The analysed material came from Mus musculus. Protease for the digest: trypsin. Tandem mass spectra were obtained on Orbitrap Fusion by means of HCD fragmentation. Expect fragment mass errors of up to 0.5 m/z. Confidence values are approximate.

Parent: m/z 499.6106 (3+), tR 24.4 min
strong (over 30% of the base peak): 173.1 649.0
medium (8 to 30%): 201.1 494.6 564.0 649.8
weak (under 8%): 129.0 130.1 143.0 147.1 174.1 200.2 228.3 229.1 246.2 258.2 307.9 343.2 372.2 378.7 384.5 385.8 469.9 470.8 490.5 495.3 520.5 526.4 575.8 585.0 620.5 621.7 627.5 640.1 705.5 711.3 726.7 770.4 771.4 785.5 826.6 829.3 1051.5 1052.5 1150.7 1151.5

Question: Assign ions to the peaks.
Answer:
| m/z | ion |
|---|---|
| 147.1 | y1 |
| 246.2 | y2 |
| 520.5 | y9 2+ |
| 564.0 | y10 2+ |
| 620.5 | y11 2+ |
| 649.0 | y12 2+ |
| 705.5 | y13 2+ |
| 470.8 | y13 3+ |
| 201.1 | b2 |
| 258.2 | b3 |
| 640.1 | y12-H2O 2+ |
| 173.1 | a2 |

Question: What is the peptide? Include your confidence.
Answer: SLGLSNSHDRALVK
Match confidence: 0.99

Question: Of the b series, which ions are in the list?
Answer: b2 and b3.